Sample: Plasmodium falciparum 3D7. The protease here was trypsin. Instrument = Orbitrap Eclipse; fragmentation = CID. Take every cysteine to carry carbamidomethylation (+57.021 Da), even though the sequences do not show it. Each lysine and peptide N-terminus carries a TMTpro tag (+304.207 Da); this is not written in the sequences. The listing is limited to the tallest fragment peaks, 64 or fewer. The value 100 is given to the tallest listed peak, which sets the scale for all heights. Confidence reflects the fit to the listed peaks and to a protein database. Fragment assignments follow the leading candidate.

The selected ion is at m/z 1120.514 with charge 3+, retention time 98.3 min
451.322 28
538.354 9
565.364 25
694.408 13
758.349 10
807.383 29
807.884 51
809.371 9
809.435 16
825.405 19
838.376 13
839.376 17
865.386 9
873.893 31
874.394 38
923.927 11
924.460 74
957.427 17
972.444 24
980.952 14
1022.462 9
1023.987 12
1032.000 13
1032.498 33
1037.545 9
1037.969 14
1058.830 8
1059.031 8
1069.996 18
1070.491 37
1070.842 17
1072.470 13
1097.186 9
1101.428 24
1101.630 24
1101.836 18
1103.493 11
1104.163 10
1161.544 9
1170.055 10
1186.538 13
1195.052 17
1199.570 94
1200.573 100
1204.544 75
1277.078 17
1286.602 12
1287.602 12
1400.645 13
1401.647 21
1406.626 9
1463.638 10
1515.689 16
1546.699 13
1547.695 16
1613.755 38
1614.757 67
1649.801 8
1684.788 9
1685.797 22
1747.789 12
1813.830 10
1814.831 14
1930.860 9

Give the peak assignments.
y1 451.322, y2 565.364, y3 694.408, y4 809.435, y11^2+ 838.376, y12-NH3^2+ 865.386, y12^2+ 873.893, y12^2+ isotope 874.394, y5 924.460, b6 972.444, y16-H3PO4^2+ 1032.000, y6 1037.545, y16-NH3^2+ 1072.470, y7-H2O 1186.538, b8 1199.570, b8 isotope 1200.573, y7 1204.544, b9 1286.602, b9 isotope 1287.602, b10 1400.645, b10 isotope 1401.647, y10 1546.699, y10 isotope 1547.695, b12 1613.755, b12 isotope 1614.757, b13 1684.788, b14 1813.830, b14 isotope 1814.831

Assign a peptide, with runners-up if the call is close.
MNGSDYNISNNVAEDNIS(ph)IDDENK
Match probability: 0.99
Runners-up: n/a

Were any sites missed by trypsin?
None present.